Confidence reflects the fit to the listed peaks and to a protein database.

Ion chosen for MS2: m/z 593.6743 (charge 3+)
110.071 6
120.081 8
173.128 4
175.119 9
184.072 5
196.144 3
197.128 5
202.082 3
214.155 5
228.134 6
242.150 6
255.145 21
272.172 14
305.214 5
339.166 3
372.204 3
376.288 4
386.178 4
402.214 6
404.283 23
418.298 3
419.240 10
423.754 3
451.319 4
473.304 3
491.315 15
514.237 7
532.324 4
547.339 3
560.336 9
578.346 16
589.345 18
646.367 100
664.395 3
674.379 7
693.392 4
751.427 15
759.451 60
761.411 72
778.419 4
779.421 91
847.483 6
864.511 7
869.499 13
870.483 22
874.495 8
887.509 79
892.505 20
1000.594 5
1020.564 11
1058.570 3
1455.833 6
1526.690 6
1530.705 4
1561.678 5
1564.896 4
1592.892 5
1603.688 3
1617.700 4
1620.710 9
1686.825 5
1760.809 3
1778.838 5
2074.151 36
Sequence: (tmtpro)-VSSNSIQIGGLFPR - 99%
Theoretical neutral mass: 1778.0011 Da; Mass error: -0.0 ppm; Intensity explained: 79%; Protein: Glutamate receptor 2 (Gria2, P19491); Residues: 22-35; Species: Rattus norvegicus; Precursor neutral mass: 1778.001 Da; Termini: one end was not made by the enzyme; Order not shown by the fragments: N4-S5
Explained peaks: 120.081 = imm. F; 175.119 = y1; 184.072 = int. SN-H2O; 202.082 = int. SN; 214.155 = int. IQ-CO; 228.134 = int. IGG; 242.150 = int. IQ; 255.145 = y2-NH3; 272.172 = y2; 305.214 = whole tag; 376.288 = a1; 402.214 = y3-NH3; 404.283 = b1; 419.240 = y3; 473.304 = b2-H2O; 491.315 = b2; 532.324 = y4; 560.336 = b3-H2O; 578.346 = b3; 589.345 = y5; 646.367 = y6; 674.379 = b4-H2O; 751.427 = a5; 759.451 = y7; 761.411 = b5-H2O; 779.421 = b5; 864.511 = a6; 870.483 = y8-NH3; 874.495 = b6-H2O; 887.509 = y8; 892.505 = b6; 1000.594 = y9; 1020.564 = b7

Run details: The biological source of the sample is Rattus norvegicus. The sample: material: hippocampus; time: aged (70 weeks old at start); tmt mix: ethanol gavage and water gavage rats; fraction: 14. The peptides come from proteins digested with trypsin. Spectra were acquired on Q Exactive HF.